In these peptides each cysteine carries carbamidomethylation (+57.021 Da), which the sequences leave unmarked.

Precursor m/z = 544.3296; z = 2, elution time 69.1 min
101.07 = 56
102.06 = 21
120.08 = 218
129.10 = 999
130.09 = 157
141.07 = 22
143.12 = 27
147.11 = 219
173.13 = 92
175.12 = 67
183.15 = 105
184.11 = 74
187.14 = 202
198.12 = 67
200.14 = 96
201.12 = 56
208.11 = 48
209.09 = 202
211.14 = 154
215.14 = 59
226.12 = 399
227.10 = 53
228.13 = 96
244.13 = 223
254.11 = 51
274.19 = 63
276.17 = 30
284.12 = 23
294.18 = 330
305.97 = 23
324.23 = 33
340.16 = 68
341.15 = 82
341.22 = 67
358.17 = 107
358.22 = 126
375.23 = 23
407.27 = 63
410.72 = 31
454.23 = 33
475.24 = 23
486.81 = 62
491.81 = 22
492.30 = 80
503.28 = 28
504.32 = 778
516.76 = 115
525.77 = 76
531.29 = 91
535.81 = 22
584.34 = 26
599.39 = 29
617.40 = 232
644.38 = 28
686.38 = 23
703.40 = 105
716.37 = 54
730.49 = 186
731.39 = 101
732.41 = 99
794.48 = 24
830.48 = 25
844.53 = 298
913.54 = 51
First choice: DKNILPLFK (prob. 99%)
Modifications: none
Elemental formula: C52H86N12O13
Theoretical neutral mass: 1086.6437 Da
Precursor error: +0.8 ppm
Explained intensity: 71%
Bond coverage: 8 of 8
Neutral mass: 1086.645 Da
Fragment ions: 120.08 imm. F; 129.10 y1-H2O; 130.09 y1-NH3; 147.11 y1; 183.15 LP-CO internal; 200.14 NI-CO internal; 211.14 LP internal; 226.12 b2-H2O; 227.10 b2-NH3; 228.13 NI internal; 244.13 b2; 276.17 y2-H2O; 294.18 y2; 324.23 ILP internal; 340.16 b3-H2O; 341.15 b3-NH3; 341.22 NIL internal; 358.17 b3; 358.22 PLF internal; 407.27 y3; 454.23 b4-NH3; 486.81 y8++; 504.32 y4; 535.81 precursor-NH3++; 584.34 b5; 617.40 y5; 730.49 y6; 794.48 b7; 844.53 y7
Probably co-isolated: ADTKPHVAETLPPISLQLDK/4 at m/z 544.05, with 375.23 y3; 503.28 y4; 703.40 y6; 913.54 y8

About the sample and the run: The sample was obtained from Clostridioides difficile 630. The enzyme used for digestion was trypsin. Recorded with HCD fragmentation (instrument: Q Exactive HF).